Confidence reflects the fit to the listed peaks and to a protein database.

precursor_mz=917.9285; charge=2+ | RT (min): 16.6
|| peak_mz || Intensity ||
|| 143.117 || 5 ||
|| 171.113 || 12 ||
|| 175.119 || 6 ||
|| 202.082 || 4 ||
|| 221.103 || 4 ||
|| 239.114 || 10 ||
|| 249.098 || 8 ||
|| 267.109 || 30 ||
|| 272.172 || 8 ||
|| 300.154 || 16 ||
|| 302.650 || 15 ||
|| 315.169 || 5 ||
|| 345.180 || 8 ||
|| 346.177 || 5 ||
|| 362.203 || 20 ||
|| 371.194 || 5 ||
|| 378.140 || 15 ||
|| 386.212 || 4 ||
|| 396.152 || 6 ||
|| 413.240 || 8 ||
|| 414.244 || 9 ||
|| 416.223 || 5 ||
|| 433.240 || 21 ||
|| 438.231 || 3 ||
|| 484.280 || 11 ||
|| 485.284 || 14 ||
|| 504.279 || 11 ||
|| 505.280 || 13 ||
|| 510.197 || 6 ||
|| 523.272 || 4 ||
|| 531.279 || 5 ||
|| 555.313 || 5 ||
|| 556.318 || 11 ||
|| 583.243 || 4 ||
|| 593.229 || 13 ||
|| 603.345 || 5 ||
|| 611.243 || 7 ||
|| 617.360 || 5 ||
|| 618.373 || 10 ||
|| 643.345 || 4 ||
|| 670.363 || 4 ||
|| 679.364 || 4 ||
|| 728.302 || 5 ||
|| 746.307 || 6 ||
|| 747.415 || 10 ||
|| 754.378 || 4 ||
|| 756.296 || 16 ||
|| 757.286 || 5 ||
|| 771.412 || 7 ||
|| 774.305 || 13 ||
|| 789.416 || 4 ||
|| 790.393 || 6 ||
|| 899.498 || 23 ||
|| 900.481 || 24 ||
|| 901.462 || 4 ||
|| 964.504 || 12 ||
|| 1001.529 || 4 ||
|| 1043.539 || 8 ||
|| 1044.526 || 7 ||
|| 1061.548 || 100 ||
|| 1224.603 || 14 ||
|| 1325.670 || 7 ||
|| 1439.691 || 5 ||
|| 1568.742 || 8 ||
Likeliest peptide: HEENTYPPSTGVGGHPR
Estimated confidence: 0.99
Modified residues: none
Molecular formula: C78H115N25O27
Calculated mass: 1833.8394 Da
Precursor mass error: +1.6 ppm
Intensity explained: 51%
Protein match: Expressed conserved protein (EmuJ_000170100, A0A087VZT3)
Location: 60-76
Species: Echinococcus multilocularis
Observed mass: 1833.842 Da
Order not shown by the fragments: H1-E2, P8-T10, G11-V12, G13-H15
Annotated peaks: 1061.548 -> y11; 267.109 -> b2; 756.296 -> b6-H2O; 378.140 -> b3-H2O; 1224.603 -> y12; 593.229 -> b5-H2O; 774.305 -> b6; 964.504 -> y10; 239.114 -> a2; 249.098 -> b2-H2O; 272.172 -> y2; 1568.742 -> y15; 1043.539 -> y11-H2O; 345.180 -> internal STGV; 611.243 -> b5; 1044.526 -> y11-NH3; 1325.670 -> y13; 175.119 -> y1; 510.197 -> b4; 746.307 -> a6; 396.152 -> b3; 757.286 -> b6-NH3; 531.279 -> y11^2; 315.169 -> internal TGVG; 1439.691 -> y14; 583.243 -> a5; 679.364 -> y7; 523.272 -> y5

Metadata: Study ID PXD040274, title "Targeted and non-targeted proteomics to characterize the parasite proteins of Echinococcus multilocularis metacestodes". Species sampled: Echinococcus multilocularis. Sample details: material: metacestode vesicle tissue; method: nanoLC C18, Q Exactive, data-dependent label-free. For digestion, trypsin was used. Fragmentation was carried out by HCD.